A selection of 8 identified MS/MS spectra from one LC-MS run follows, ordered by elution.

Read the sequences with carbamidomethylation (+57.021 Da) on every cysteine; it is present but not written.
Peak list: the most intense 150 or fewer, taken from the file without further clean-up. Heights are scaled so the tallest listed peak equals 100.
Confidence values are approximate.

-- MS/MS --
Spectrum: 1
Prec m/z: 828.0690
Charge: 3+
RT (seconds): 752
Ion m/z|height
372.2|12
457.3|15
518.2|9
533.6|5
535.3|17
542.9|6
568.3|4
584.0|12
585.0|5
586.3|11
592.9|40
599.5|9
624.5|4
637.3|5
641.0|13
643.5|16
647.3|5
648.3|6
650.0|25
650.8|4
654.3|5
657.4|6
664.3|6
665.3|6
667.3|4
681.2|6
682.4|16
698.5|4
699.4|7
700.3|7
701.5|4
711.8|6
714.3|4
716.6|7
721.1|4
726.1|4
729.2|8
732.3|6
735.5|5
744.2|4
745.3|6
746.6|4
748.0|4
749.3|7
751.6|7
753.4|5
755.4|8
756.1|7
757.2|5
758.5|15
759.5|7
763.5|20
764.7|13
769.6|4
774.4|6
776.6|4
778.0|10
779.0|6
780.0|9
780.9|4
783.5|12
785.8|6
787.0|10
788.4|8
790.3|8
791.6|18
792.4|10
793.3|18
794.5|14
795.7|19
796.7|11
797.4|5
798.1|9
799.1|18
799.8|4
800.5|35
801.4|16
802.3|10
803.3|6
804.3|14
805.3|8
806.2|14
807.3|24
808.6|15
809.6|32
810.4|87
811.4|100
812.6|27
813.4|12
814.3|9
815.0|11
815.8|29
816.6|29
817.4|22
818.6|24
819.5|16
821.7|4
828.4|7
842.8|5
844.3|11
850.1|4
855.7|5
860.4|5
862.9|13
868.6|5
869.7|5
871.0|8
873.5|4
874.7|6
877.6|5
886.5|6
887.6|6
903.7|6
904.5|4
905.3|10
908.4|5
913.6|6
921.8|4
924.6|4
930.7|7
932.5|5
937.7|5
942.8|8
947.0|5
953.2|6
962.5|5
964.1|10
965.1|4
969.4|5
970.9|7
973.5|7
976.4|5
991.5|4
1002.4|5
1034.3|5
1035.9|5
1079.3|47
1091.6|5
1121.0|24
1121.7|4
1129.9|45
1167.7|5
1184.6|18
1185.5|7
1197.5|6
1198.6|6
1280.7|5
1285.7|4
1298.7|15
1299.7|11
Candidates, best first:
1) SHTSEGTRLDITPNSGATGNNAGPK (0.99)
Fragment matches:
m/z 372.2: y4
m/z 592.9: y13^2
m/z 599.5: b11^2 or b6
m/z 641.0: b12-H2O^2
m/z 643.5: y14^2
m/z 650.0: b12^2
m/z 657.4: y7
m/z 755.4: b14^2
m/z 758.5: y8
m/z 759.5: y8 iso1
m/z 811.4: y9-H2O
m/z 812.6: y9-H2O iso1
m/z 818.6: b16-H2O^2
m/z 862.9: b17^2
m/z 886.5: y10
m/z 969.4: b9
m/z 973.5: y11
m/z 1079.3: y22^2
m/z 1129.9: y23^2
m/z 1184.6: y13
m/z 1185.5: y13 iso1
m/z 1197.5: b11
m/z 1198.6: b11 iso1
m/z 1285.7: y14
m/z 1298.7: b12
m/z 1299.7: b12 iso1

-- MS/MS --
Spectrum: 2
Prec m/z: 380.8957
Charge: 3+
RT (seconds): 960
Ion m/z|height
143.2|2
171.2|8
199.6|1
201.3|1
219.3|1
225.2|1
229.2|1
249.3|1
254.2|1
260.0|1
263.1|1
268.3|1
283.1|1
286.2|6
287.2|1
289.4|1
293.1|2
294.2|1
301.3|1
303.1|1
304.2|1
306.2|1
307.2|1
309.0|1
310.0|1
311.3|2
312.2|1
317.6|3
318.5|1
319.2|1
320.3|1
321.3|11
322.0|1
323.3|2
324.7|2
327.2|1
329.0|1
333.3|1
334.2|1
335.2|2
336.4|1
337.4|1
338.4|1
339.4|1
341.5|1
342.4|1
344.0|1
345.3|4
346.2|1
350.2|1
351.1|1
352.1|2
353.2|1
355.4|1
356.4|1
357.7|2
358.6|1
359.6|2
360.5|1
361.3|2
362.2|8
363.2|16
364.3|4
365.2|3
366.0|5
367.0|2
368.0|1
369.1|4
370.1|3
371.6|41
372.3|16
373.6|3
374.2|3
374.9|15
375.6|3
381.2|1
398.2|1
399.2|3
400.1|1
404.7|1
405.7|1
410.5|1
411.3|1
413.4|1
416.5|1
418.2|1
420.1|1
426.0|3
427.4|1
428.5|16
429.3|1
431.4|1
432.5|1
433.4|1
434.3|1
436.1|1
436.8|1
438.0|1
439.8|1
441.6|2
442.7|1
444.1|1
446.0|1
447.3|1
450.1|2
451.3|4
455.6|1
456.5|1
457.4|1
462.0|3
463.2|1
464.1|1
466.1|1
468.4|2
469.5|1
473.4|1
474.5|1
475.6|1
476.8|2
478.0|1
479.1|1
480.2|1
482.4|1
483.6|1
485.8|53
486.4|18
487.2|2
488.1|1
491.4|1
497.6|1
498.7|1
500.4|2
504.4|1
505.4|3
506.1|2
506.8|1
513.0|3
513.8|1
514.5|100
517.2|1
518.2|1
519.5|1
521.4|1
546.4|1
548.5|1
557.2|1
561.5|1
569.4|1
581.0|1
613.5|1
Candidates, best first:
1) LGDLTGPALKR (0.99)
Fragment matches:
m/z 171.2: b2
m/z 321.3: y6^2
m/z 371.6: y7^2
m/z 374.9: parent-H2O^3
m/z 399.2: b4
m/z 400.1: b4 iso1
m/z 428.5: y8^2
m/z 485.8: y9^2
m/z 514.5: y10^2

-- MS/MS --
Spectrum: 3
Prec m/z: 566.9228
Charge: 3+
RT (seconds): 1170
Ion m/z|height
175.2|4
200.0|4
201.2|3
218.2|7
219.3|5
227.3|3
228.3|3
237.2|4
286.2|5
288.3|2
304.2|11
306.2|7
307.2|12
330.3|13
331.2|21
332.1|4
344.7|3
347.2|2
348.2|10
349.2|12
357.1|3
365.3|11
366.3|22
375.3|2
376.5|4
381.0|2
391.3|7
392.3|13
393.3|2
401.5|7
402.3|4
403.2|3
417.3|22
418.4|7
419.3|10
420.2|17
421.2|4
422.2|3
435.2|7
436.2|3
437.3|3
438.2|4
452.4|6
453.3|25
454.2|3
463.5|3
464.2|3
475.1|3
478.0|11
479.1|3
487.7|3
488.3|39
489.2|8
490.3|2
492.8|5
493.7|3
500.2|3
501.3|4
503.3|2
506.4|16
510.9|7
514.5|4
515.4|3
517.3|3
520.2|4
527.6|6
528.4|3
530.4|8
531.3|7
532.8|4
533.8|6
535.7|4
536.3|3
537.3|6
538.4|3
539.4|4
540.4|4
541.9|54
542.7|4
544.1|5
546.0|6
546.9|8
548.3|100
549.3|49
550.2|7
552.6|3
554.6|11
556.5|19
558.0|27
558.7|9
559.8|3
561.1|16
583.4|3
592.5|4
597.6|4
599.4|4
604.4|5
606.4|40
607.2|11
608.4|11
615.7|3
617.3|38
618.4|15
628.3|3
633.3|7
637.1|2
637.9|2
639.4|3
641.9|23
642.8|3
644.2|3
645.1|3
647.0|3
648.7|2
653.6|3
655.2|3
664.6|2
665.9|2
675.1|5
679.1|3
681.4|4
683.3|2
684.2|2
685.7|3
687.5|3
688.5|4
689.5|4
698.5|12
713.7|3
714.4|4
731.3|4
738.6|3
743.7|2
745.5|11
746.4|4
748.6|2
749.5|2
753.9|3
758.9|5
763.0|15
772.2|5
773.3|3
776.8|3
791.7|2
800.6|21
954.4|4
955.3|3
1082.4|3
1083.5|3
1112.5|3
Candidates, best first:
1) RDDTDIYWCGIER (0.85)
2) something unlisted (0.15)
Fragment matches:
m/z 304.2: y2
m/z 417.3: y3
m/z 418.4: y3 iso1
m/z 488.3: b4
m/z 489.2: b4 iso1
m/z 548.3: y8^2
m/z 561.1: parent-H2O^3
m/z 606.4: y9^2
m/z 617.3: y5-NH3
m/z 618.4: y5-NH3 iso1
m/z 641.9: b10^2
m/z 698.5: b11^2
m/z 763.0: b12^2 or y12-H2O^2

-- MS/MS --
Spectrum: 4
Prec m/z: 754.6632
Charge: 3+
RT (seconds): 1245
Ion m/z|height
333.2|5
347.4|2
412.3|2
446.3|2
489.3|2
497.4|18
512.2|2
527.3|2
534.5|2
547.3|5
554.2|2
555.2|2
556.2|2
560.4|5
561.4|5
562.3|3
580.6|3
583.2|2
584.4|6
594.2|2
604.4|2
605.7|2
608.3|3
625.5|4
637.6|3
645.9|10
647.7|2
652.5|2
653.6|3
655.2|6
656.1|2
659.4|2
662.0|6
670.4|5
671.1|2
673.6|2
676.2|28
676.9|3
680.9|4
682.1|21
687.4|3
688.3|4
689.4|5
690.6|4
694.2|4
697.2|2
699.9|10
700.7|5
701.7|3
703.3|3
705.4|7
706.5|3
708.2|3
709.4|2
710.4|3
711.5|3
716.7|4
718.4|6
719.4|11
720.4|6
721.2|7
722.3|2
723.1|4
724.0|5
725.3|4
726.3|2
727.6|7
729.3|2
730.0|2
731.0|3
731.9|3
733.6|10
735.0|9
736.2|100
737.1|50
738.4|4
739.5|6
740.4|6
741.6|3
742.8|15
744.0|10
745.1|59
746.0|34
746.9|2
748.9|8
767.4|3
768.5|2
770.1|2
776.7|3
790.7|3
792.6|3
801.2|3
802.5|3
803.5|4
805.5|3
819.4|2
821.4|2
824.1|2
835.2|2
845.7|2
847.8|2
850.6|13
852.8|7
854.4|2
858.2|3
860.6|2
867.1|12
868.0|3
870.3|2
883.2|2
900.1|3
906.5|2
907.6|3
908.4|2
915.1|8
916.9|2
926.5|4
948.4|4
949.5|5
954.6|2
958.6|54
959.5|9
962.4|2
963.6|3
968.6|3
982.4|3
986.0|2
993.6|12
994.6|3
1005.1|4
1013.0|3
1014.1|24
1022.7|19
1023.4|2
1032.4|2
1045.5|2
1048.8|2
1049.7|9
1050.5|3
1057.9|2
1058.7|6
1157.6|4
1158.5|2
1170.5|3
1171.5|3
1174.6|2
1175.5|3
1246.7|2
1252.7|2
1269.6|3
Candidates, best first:
1) FAQSEM[+15.9949]DDDDVPEDTIYKK (0.99)
Fragment matches:
m/z 497.4: y8^2
m/z 682.1: y17^3 or a6
m/z 719.4: y12^2
m/z 767.4: y6
m/z 850.6: y14^2
m/z 915.1: y15^2
m/z 958.6: y16^2
m/z 993.6: y8
m/z 1022.7: y17^2

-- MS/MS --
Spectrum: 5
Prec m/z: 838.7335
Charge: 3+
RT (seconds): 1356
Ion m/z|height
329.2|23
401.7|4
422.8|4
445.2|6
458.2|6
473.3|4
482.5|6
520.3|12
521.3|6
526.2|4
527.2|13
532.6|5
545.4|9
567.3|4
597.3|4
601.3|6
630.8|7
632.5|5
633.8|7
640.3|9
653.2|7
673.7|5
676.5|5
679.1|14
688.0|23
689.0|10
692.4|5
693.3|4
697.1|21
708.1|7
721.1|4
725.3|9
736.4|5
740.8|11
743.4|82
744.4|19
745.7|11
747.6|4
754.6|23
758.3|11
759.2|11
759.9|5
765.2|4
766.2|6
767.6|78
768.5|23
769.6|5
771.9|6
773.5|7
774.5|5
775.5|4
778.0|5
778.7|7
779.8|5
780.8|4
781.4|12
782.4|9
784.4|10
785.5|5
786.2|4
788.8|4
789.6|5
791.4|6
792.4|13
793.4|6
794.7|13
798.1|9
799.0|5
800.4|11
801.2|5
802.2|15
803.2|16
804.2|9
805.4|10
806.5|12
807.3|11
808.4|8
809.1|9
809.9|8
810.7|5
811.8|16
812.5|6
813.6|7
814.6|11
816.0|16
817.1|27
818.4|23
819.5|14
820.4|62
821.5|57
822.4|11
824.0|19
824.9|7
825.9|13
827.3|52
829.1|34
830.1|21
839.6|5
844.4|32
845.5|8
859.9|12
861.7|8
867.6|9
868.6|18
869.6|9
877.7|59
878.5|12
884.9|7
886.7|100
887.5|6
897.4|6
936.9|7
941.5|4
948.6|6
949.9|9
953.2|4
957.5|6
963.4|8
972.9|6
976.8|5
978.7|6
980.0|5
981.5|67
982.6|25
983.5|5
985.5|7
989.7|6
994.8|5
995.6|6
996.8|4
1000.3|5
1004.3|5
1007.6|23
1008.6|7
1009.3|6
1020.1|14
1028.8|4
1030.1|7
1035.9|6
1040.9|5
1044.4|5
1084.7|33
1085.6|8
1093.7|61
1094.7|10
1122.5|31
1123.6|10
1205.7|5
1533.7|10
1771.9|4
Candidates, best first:
1) HGQTQTQSLPNSLDYTPTSEPGR (0.99)
Fragment matches:
m/z 329.2: y3
m/z 458.2: y4
m/z 527.2: y5-H2O
m/z 545.4: y5
m/z 640.3: b12^2
m/z 688.0: b13-H2O^2
m/z 697.1: b13^2
m/z 725.3: y7-H2O
m/z 743.4: y7
m/z 744.4: y7 iso1
m/z 754.6: b14^2
m/z 767.6: y14^2
m/z 781.4: b7
m/z 824.0: y15^2
m/z 844.4: y8
m/z 845.5: y8 iso1
m/z 867.6: y16^2
m/z 877.7: b16-H2O^2
m/z 886.7: b16^2
m/z 981.5: b9
m/z 982.6: b9 iso1
m/z 985.5: b18^2
m/z 1007.6: y9
m/z 1008.6: y9 iso1
m/z 1020.1: b19-H2O^2
m/z 1084.7: b20-H2O^2
m/z 1093.7: b20^2
m/z 1122.5: y10
m/z 1123.6: y10 iso1
m/z 1533.7: y14
m/z 1771.9: b16

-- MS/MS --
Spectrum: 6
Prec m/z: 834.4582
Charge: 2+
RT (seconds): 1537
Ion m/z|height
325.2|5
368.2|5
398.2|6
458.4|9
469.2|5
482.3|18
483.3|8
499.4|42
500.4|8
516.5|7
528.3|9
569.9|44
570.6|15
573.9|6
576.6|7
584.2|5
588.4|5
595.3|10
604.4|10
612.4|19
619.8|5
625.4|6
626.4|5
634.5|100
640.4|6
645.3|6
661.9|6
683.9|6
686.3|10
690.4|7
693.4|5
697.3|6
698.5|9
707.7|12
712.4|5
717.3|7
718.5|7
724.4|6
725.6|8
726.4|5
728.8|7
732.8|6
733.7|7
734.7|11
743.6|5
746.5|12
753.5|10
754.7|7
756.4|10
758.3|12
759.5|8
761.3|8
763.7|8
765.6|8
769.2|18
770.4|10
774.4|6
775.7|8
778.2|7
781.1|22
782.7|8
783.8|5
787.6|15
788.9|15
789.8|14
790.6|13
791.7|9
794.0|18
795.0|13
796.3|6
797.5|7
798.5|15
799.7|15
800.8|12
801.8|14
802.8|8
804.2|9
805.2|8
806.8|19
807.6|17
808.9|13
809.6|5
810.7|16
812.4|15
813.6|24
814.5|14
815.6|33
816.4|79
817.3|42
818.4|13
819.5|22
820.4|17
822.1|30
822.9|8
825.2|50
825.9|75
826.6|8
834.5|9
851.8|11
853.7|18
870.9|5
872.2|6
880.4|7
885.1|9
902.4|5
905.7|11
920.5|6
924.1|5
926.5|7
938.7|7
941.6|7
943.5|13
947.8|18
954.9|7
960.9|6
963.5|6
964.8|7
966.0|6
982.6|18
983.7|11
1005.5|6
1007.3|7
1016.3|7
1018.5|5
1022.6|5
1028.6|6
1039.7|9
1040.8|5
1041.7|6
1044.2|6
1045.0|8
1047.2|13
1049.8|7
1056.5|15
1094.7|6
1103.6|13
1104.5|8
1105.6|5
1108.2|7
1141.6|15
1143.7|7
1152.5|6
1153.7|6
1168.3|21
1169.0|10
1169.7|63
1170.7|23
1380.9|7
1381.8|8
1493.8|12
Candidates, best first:
1) LSAEEREQLLPNLR (0.99)
Fragment matches:
m/z 482.3: y4-NH3
m/z 499.4: y4
m/z 500.4: y4 iso1
m/z 569.9: y9^2
m/z 612.4: y5
m/z 634.5: y10^2
m/z 686.3: b6
m/z 725.6: y6
m/z 734.7: y12^2
m/z 797.5: b7-H2O
m/z 798.5: b7-NH3
m/z 815.6: b7
m/z 825.9: parent-H2O^2
m/z 853.7: y7
m/z 926.5: b8-NH3
m/z 943.5: b8
m/z 982.6: y8
m/z 983.7: y8 iso1
m/z 1028.6: a9
m/z 1056.5: b9
m/z 1169.7: b10
m/z 1170.7: b10 iso1
m/z 1380.9: b12
m/z 1381.8: b12 iso1
m/z 1493.8: b13

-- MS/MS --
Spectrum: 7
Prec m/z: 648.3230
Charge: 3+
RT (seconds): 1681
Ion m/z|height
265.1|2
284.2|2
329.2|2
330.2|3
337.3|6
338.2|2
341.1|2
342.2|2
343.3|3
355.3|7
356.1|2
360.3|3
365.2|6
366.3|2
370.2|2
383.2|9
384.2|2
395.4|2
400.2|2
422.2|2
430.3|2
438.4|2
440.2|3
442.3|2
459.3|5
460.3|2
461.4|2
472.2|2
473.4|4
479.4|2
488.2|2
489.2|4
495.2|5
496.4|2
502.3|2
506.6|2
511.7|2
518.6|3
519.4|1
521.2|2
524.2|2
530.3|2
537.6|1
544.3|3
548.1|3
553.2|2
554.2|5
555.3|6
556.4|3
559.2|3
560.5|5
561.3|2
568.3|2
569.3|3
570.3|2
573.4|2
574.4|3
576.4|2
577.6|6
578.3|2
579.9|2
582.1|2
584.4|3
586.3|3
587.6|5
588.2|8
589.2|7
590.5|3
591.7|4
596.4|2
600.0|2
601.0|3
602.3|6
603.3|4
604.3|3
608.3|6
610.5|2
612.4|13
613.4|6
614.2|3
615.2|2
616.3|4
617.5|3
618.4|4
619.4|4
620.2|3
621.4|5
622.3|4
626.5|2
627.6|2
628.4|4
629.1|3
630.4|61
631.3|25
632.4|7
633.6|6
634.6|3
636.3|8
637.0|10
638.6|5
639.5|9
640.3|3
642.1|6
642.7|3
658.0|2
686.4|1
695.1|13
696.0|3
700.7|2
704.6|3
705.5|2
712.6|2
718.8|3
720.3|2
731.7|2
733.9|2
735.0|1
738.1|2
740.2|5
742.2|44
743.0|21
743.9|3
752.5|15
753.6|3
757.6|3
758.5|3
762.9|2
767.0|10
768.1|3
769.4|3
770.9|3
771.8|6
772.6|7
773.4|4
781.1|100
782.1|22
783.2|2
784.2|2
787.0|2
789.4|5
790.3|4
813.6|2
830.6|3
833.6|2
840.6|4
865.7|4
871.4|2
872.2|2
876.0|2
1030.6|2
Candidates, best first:
1) [-17.0265]-QATVGDVNTERPGM[+15.9949]LDLK (0.85)
2) something unlisted (0.15)
Fragment matches:
m/z 383.2: b4
m/z 384.2: b4 iso1
m/z 440.2: b5
m/z 555.3: b6
m/z 588.2: y10^2
m/z 695.1: y12^2
m/z 752.5: y13^2
m/z 781.1: y14^2
m/z 789.4: y7

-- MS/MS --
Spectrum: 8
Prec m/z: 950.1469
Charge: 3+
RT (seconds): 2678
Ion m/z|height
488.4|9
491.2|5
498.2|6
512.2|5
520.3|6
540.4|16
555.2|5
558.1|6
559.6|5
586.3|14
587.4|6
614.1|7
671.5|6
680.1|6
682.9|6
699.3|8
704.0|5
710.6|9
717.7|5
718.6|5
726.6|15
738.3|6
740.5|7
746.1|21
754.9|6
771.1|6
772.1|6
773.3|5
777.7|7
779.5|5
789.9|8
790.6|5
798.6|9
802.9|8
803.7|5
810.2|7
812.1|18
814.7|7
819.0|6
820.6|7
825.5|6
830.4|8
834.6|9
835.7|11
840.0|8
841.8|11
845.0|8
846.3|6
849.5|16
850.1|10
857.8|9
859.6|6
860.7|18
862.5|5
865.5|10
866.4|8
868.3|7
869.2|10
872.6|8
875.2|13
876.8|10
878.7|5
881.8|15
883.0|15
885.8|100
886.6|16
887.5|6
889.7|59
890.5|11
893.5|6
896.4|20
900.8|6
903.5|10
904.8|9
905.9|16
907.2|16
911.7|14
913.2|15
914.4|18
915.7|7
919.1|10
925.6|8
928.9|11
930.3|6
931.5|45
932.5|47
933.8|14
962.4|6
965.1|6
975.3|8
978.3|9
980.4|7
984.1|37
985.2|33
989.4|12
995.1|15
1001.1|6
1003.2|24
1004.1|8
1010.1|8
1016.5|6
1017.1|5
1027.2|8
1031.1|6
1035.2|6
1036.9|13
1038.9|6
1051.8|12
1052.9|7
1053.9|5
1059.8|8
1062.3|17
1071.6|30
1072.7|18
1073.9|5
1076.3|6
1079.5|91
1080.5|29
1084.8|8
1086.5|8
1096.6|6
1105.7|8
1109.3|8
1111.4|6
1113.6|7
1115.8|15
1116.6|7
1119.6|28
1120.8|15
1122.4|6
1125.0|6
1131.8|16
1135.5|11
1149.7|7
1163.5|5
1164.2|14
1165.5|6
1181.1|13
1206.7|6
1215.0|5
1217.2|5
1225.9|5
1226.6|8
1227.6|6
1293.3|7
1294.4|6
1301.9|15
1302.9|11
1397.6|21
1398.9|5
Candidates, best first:
1) VM[+15.9949]QIVDQKLPGLLGNFPGPFEEEM[+15.9949]K (0.90)
Fragment matches:
m/z 488.4: b4
m/z 540.4: y9^2
m/z 726.6: b13^2
m/z 812.1: b15^2
m/z 830.4: b7
m/z 885.8: b16^2
m/z 889.7: y16^2
m/z 1071.6: b9
m/z 1072.7: b9 iso1
m/z 1079.5: y9
m/z 1080.5: y9 iso1
m/z 1131.8: y20^2
m/z 1181.1: y21^2
m/z 1226.6: y10
m/z 1227.6: y10 iso1
m/z 1301.9: y23^2
m/z 1397.6: y12

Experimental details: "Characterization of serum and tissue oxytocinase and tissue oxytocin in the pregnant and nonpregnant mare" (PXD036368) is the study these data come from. The sample was prepared from Equus caballus. Protein cleavage by trypsin. These spectra were measured on Orbitrap Fusion. Fragments were measured at unit resolution, so match them within 0.5 m/z.